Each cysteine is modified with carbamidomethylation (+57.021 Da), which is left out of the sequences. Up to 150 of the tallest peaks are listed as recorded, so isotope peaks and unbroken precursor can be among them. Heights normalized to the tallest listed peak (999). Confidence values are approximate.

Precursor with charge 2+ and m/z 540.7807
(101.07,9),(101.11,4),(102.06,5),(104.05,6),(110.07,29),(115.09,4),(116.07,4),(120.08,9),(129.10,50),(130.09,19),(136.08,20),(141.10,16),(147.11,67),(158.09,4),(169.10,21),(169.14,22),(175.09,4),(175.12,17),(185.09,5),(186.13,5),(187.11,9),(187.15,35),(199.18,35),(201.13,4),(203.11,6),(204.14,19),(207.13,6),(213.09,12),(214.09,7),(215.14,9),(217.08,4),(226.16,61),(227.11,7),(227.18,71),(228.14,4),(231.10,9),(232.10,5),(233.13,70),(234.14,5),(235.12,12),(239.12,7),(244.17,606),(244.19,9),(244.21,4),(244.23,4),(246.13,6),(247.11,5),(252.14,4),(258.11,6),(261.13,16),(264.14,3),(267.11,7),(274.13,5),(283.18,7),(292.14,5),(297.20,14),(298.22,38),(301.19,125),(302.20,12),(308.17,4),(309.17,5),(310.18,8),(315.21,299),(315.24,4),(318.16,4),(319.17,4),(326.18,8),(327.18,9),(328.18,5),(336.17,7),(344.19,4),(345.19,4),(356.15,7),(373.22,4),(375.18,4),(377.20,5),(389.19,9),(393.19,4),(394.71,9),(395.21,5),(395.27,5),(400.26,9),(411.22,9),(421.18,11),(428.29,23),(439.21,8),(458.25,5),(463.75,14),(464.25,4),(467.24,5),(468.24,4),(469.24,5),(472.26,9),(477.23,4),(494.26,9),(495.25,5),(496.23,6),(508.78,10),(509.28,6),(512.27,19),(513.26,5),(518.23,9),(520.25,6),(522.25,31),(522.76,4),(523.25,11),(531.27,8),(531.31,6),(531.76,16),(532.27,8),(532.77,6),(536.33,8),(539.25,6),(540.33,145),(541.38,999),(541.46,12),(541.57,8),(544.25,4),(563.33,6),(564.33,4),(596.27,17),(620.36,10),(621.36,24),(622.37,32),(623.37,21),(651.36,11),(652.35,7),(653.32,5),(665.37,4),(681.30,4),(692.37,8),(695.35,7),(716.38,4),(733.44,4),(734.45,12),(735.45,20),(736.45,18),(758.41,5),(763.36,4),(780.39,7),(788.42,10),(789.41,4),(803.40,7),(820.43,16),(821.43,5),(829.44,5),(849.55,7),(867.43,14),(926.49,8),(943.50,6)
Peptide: M[Oxidation]IQEYVPGK, probability 0.99
Mods: oxidation on M1
Formula: C48H77N11O15S
Calculated mass: 1079.5321 Da
Explained intensity: 14%
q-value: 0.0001
Measured neutral mass: 1079.547 Da
Order not fixed by the main ion series: M1-I2
Ions assigned: 101.07 imm Q; 101.11 imm K; 102.06 imm E; 104.05 imm M; 129.10 y1-H2O; 130.09 y1-NH3; 136.08 imm Y; 147.11 y1; 186.13 y2-H2O; 187.11 y2-NH3; 204.14 y2; 233.13 a2; 234.14 a2+i; 261.13 b2; 283.18 y3-H2O; 301.19 y3; 302.20 y3+i; 389.19 b3; 400.26 y4; 508.78 parent-CH4SO^2; 509.28 parent-CH4SO^2+i; 518.23 b4; 563.33 y5; 564.33 y5+i; 681.30 b5; 692.37 y6; 716.38 b6-CH4SO; 803.40 y7-NH3; 820.43 y7; 821.43 y7+i

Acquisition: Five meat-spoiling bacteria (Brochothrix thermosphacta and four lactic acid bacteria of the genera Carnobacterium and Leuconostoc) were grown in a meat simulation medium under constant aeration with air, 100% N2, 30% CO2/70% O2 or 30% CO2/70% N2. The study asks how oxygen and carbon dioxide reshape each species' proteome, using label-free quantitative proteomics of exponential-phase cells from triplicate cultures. Sample details: material: bacterial cells; medium: meat simulation medium; time: exponential growth phase. Proteins were digested with trypsin. MS instrument: Q Exactive HF-X | fragmentation: HCD.